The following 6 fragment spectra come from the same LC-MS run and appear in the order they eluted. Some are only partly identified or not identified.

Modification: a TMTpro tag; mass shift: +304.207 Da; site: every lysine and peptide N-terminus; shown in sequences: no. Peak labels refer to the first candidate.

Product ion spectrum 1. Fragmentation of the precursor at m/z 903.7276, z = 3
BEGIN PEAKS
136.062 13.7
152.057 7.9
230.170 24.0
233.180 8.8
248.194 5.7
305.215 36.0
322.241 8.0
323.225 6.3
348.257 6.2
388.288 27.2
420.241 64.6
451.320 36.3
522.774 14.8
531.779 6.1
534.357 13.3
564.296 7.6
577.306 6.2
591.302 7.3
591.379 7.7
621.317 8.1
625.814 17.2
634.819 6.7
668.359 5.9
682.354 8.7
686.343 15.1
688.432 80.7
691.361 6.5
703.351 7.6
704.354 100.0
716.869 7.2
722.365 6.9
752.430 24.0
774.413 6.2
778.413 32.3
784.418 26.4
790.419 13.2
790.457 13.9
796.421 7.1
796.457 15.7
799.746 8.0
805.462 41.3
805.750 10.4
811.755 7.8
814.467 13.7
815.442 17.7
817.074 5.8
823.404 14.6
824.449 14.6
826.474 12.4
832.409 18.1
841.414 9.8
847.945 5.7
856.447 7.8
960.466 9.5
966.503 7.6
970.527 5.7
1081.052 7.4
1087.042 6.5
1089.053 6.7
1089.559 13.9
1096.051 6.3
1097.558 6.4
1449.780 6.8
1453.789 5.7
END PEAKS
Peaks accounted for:
mz,ion
451.320,y1 +K
752.430,y4 +PGM[+15.9949]
420.241,b1 +D
564.296,b3 +GS
621.317,b4 +G
722.365,b5 +T
534.357,y2-CH4SO
591.379,y3-CH4SO
688.432,y4-CH4SO
704.354,b5-H2O
522.774,b8-H3PO4^2+
591.302,b9-H3PO4^2+
634.819,b10-H3PO4^2+
691.361,b11-H3PO4^2+
305.215,tag ion
Top candidate: DGSGTPS[+79.9663]RHSLSGS[+79.9663]S[+79.9663]PGM[+15.9949]K
Assignment confidence: possible, 40%
Competing matches: DGSGTPS[+79.9663]RHSLS[+79.9663]GSS[+79.9663]PGM[+15.9949]K, unlikely, 25%; DGSGTPS[+79.9663]RHSLS[+79.9663]GS[+79.9663]SPGM[+15.9949]K, unlikely, 10%; DGSGT[+79.9663]PSRHSLSGS[+79.9663]S[+79.9663]PGM[+15.9949]K, unlikely, 10%; another sequence or form, unlikely, 15%
Localization is not certain.

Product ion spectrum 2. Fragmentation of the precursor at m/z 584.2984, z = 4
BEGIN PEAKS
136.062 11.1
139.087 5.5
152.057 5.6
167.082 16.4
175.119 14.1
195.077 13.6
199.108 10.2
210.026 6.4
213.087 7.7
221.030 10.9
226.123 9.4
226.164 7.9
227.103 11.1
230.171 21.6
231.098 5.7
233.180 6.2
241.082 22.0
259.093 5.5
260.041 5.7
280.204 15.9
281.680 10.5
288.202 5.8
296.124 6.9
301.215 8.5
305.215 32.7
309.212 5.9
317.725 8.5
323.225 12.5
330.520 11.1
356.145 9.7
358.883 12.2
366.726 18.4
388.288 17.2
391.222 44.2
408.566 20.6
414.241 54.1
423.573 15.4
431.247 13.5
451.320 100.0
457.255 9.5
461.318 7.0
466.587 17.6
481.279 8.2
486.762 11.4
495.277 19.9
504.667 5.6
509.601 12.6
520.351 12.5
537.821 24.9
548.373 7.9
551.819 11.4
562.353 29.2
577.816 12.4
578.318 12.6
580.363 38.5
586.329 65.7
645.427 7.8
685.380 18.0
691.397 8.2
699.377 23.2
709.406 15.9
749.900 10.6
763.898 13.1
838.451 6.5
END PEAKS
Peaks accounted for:
mz,ion
451.320,y1 +K
226.164,y1^2+
580.363,y2 +E
709.406,y3 +E
838.451,y4 +E
461.318,b1 +R
309.212,b2^2+ +R
366.726,b3^2+ +D
431.247,b4^2+ +E
495.277,b5^2+ +Q
330.520,b5^3+
551.819,b6^2+ +L
562.353,y2-H2O
281.680,y2-H2O^2+
691.397,y3-H2O
486.762,b5-NH3^2+
586.329,b7-H3PO4^2+
699.377,b9-H3PO4^2+
763.898,b10-H3PO4^2+
199.108,int PE-CO
227.103,int PE
231.098,int EE-CO
241.082,int EE-H2O
259.093,int EE
356.145,int PEE
305.215,tag ion
Top candidate: RRDEQLS[+79.9663]PEEEEK isolated at M+1
Assignment confidence: confident, 99%
Competing matches: none close
Modified residues: phosphorylation on S7 | Explained intensity: 50% | Cleavages seen: 10 of 12 | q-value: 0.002

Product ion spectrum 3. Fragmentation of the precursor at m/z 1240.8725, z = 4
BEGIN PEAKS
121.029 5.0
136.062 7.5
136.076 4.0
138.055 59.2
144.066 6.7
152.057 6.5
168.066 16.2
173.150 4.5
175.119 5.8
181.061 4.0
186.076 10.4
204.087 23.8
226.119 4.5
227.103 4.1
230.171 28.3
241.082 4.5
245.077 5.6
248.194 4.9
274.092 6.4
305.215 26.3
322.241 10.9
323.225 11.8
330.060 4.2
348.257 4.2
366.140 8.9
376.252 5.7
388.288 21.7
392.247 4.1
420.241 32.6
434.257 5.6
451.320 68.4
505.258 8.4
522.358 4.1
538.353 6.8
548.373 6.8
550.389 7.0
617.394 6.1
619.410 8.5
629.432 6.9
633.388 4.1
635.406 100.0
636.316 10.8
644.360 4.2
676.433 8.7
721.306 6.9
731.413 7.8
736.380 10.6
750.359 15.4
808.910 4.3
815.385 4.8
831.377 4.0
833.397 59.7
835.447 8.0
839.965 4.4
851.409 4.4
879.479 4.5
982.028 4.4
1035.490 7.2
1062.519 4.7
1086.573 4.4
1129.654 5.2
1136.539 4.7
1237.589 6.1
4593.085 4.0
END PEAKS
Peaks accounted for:
mz,ion
451.320,y1 +K
538.353,y2 +S
635.406,y3 +P
879.479,y5 +ED
835.447,y10^2+
1062.519,y24^3+
420.241,b1 +D
636.316,b3 +SE
750.359,b4 +N
808.910,b9^2+
617.394,y3-H2O
833.397,b5-H3PO4
731.413,b8-H3PO4^2+
392.247,a1
245.077,int DE
629.432,int PVK
305.215,tag ion
Top candidate: DSENT[+79.9663]PVKGGTVADLDEQDEEAVTTGGKEDEDPSK isolated at M+1
Assignment confidence: probable, 85%
Competing matches: another sequence or form, unlikely, 15%
Modified residues: phosphorylation on T5 | Explained intensity: 48% | Cleavages seen: 10 of 34

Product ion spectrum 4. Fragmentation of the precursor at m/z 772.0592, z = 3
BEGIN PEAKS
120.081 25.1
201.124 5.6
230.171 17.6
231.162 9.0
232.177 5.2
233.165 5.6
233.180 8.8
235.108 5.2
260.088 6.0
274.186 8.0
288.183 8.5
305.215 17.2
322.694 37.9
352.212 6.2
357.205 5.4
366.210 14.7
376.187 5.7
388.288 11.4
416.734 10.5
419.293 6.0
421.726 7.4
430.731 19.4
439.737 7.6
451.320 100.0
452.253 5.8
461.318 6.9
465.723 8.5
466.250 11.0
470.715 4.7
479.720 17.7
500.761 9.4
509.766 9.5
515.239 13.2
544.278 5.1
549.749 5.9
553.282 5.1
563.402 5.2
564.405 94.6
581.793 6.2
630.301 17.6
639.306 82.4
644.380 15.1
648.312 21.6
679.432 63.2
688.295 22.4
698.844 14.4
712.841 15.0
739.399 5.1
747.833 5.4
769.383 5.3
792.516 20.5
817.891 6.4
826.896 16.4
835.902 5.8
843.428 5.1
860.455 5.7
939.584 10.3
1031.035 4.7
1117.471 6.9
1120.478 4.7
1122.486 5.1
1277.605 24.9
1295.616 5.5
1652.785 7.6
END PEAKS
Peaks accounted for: no ion series assigned
Top candidate: no peptide assigned

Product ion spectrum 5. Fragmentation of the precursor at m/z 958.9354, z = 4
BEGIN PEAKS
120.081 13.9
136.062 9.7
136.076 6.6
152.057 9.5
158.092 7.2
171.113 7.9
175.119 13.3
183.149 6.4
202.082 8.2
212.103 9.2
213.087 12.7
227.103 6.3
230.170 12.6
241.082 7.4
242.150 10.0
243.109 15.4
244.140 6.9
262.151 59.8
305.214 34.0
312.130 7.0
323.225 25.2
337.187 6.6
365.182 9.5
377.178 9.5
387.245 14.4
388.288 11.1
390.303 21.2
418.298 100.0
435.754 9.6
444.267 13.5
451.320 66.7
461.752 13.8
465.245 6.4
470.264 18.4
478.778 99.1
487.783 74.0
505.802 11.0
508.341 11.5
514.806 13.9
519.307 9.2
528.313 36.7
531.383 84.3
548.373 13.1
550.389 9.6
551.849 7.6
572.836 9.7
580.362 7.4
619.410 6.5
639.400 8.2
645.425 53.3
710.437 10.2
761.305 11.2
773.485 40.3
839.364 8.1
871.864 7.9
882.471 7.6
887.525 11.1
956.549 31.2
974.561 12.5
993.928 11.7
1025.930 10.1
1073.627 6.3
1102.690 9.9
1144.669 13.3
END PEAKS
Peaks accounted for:
mz,ion
175.119,y1 +R
262.151,y2 +S
377.178,y3 +D
418.298,b1 +I
531.383,b2 +I
645.425,b3 +N
773.485,b4 +Q
887.525,b5 +N
974.561,b6 +S
1073.627,b7 +V
1144.669,b8 +A
158.092,y1-NH3
244.140,y2-H2O
761.305,y7-CH4SO
956.549,b6-H2O
390.303,a1
305.214,tag ion
Top candidate: IINQNSVAVLQT[+79.9663]PPDIQS[+79.9663]EHSRDGEM[+15.9949]DDSR isolated at M+1
Assignment confidence: unlikely, 35%
Competing matches: IINQNSVAVLQT[+79.9663]PPDIQSEHS[+79.9663]RDGEM[+15.9949]DDSR isolated at M+1, unlikely, 25%; IINQNSVAVLQTPPDIQS[+79.9663]EHS[+79.9663]RDGEM[+15.9949]DDSR isolated at M+1, unlikely, 15%; IINQNSVAVLQ[+0.9840]T[+79.9663]PPDIQS[+79.9663]EHSRDGEM[+15.9949]DDSR, unlikely, 5%; another sequence or form, unlikely, 20%

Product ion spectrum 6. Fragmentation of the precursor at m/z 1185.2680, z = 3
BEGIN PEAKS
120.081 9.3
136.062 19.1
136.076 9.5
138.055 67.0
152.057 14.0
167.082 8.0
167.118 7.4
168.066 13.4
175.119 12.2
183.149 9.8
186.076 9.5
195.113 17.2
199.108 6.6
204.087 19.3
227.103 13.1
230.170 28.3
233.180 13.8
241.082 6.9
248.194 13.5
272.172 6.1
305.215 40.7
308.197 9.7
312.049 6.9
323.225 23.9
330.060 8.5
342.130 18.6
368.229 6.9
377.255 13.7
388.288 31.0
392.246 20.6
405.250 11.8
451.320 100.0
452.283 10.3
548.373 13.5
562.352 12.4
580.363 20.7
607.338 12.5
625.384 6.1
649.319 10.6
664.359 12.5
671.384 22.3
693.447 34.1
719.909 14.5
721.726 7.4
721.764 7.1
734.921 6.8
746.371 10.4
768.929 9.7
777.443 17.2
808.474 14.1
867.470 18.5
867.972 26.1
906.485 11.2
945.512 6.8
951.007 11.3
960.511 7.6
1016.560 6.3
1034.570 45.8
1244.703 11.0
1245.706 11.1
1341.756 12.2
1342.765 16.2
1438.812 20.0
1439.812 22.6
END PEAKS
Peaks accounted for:
mz,ion
451.320,y1 +K
580.363,y2 +E
693.447,y3 +L
808.474,y4 +D
1034.570,y6 +PE
1244.703,y8 +PL
1341.756,y9 +P
671.384,y9^2+
1438.812,y10 +P
719.909,y10^2+
392.246,b1 +S
607.338,b3 +SQ
664.359,b4 +G
777.443,b5 +L
906.485,b6 +E
562.352,y2-H2O
1016.560,y6-H2O
768.929,b9-H3PO4^2+
308.197,int PPL
342.130,int PED
405.250,int PPPL
649.319,int PPLPED
305.215,tag ion
1245.706,y8 isotope
1342.765,y9 isotope
1439.812,y10 isotope
Top candidate: SSQGLEEKS[+79.9663]QSPS[+79.9663]PPPLPEDLEK isolated at M+2
Assignment confidence: possible, 45%
Competing matches: SSQGLEEKS[+79.9663]QS[+79.9663]PSPPPLPEDLEK isolated at M+2, possible, 40%; SSQGLEEKSQS[+79.9663]PS[+79.9663]PPPLPEDLEK isolated at M+2, unlikely, 10%
Localization is not certain.

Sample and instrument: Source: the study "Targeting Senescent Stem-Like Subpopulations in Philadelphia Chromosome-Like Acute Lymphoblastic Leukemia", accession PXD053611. In terms of species, the sample is from Mus musculus. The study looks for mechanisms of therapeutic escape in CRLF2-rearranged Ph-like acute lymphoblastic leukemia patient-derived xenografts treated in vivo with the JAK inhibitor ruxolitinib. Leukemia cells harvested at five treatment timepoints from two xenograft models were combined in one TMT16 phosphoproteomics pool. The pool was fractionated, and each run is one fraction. Cells were lysed, digested, desalted and labelled with TMT16, then pooled. The pool was separated by high-pH HPLC into 40 fractions concatenated to 20. Phosphopeptides were enriched with TiO2 and analysed on a Q Exactive HF. Sample conditions: run type: fraction series; material: leukemia cells from xenograft; health: CRLF2-rearranged Ph-like B-cell acute lymphoblastic leukemia; treatment: ruxolitinib in vivo; extract: TiO2 phosphopeptide enrichment; mixed channels: ruxolitinib 0, 3, 7, 28, 56 days in two xenograft models; fraction: 9. The peptides result from digestion with trypsin. Instrument and fragmentation method: Q Exactive HF, HCD.